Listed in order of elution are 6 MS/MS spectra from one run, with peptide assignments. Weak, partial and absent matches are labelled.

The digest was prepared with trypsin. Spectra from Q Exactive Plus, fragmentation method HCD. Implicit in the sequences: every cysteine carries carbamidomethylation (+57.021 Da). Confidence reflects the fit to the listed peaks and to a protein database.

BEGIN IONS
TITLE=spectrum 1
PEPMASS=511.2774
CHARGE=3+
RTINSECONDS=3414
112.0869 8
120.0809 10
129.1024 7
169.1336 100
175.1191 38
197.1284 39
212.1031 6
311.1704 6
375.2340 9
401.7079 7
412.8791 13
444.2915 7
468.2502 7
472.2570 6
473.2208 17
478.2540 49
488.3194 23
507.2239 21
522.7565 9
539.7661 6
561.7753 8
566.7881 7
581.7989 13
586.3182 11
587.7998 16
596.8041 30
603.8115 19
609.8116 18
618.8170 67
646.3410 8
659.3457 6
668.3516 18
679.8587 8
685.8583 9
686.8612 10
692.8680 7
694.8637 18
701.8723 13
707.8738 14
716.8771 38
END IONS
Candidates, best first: {"VPVPNVSVVDLTVR with a calcium ion in place of two protons (+37.947 Da); the site is not settled": "40%", "other": "60%"}
Annotated peaks: 112.0869 -> R-NH3 immonium; 169.1336 -> a2; 175.1191 -> y1; 197.1284 -> b2; 212.1031 -> internal-PN; 311.1704 -> internal-VPN; 375.2340 -> y3; 412.8791 -> y11+++; 478.2540 -> y13+++; 488.3194 -> y4; 561.7753 -> y10-NH3++; 609.8116 -> y11-H2O++; 618.8170 -> y11++; 659.3457 -> y12-H2O++; 668.3516 -> y12++; 707.8738 -> y13-H2O++; 716.8771 -> y13++

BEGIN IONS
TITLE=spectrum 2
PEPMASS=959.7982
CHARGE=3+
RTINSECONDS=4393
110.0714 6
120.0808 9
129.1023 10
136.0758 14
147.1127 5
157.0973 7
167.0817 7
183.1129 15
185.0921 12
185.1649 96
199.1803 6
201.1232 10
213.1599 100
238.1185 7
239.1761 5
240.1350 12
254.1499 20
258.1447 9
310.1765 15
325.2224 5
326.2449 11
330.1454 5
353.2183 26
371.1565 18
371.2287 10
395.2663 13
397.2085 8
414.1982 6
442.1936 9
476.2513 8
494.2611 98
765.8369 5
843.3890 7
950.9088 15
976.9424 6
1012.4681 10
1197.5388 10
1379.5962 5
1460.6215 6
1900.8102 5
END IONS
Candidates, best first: none found

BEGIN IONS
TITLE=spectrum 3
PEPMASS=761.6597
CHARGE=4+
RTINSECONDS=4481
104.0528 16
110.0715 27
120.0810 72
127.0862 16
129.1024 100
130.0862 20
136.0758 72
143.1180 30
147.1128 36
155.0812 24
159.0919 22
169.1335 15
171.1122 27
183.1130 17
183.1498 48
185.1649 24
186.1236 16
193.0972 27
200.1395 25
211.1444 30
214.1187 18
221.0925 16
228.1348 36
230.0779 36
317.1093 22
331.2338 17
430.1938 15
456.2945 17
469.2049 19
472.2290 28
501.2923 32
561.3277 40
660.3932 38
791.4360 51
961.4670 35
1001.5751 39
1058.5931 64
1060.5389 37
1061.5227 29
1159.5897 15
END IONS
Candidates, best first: {"GCTGKQITDVVNIGIGGSDLGPLMVTEALK": "90%"}
Annotated peaks: 104.0528 -> M immonium; 129.1024 -> y1-H2O; 130.0862 -> y1-NH3; 147.1128 -> y1; 228.1348 -> internal-GIG; 317.1093 -> internal-GGSD; 331.2338 -> y3; 501.2923 -> y9++; 561.3277 -> y5; 660.3932 -> y6; 791.4360 -> y7; 1001.5751 -> y9; 1058.5931 -> y10; 1061.5227 -> b22-H2O++; 1159.5897 -> b11

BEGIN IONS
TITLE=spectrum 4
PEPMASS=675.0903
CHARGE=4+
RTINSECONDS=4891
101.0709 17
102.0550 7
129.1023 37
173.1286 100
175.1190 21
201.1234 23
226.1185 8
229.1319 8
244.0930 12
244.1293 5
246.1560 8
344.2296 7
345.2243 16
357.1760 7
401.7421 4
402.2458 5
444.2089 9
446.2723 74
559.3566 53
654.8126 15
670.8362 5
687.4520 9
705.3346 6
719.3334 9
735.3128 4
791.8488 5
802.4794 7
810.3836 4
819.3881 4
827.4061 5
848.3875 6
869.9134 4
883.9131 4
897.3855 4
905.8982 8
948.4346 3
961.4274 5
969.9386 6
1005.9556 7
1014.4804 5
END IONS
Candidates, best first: {"SLQDIIAILGMDELSEEDKLTVAR, carrying a calcium ion in place of two protons (+37.947 Da) at an undetermined site": "40%", "other": "60%"}
Annotated peaks: 101.0709 -> Q immonium; 102.0550 -> E immonium; 173.1286 -> a2; 175.1190 -> y1; 201.1234 -> b2; 229.1319 -> y2-NH3; 244.0930 -> internal-QD; 244.1293 -> internal-DK; 246.1560 -> y2; 344.2296 -> y6++; 345.2243 -> y3; 357.1760 -> internal-LQD; 401.7421 -> y7++; 444.2089 -> b4; 446.2723 -> y4; 559.3566 -> y5; 670.8362 -> precursor-NH3++++; 687.4520 -> y6; 705.3346 -> y12-H2O++; 802.4794 -> y7; 1014.4804 -> y18++

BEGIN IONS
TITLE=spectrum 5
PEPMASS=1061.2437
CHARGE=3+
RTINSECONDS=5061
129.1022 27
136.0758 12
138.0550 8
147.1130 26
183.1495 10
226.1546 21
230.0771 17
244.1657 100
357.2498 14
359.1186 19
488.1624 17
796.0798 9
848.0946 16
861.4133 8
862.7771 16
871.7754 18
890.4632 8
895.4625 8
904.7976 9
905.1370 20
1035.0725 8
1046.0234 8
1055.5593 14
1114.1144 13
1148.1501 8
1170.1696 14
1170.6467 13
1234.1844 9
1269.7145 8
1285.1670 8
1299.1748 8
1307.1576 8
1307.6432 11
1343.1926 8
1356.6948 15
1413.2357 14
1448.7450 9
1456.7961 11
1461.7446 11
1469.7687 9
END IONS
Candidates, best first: unknown

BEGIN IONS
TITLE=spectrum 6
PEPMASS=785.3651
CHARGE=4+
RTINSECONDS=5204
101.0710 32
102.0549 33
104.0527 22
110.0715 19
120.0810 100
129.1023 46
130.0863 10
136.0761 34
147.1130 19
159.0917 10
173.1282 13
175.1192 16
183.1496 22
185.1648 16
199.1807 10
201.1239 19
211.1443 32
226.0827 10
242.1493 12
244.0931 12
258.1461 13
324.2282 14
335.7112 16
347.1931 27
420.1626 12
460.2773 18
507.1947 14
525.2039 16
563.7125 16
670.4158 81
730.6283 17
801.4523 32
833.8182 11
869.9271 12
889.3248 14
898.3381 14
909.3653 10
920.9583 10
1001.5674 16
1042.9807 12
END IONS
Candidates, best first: {"ENGHSPSEAFNETVEELTQSLMPLIAEK with a potassium ion in place of a proton (+37.956 Da); the site is not settled": "40%", "other": "60%"}
Annotated peaks: 101.0710 -> Q immonium; 102.0549 -> a1; 104.0527 -> M immonium; 110.0715 -> H immonium; 120.0810 -> F immonium; 129.1023 -> y1-H2O; 130.0863 -> y1-NH3; 147.1130 -> y1; 173.1282 -> internal-TV-CO; 183.1496 -> internal-PL-CO; 201.1239 -> internal-TV; 211.1443 -> internal-PL; 226.0827 -> b2-H2O; 244.0931 -> b2; 258.1461 -> y2-H2O; 324.2282 -> internal-PLI; 335.7112 -> y6++; 347.1931 -> y3; 420.1626 -> b4-H2O; 460.2773 -> y4; 507.1947 -> b5-H2O; 525.2039 -> b5; 670.4158 -> y6; 801.4523 -> y7; 833.8182 -> b15++; 869.9271 -> y15++; 889.3248 -> b16-H2O++; 898.3381 -> b16++; 909.3653 -> b9; 1001.5674 -> y9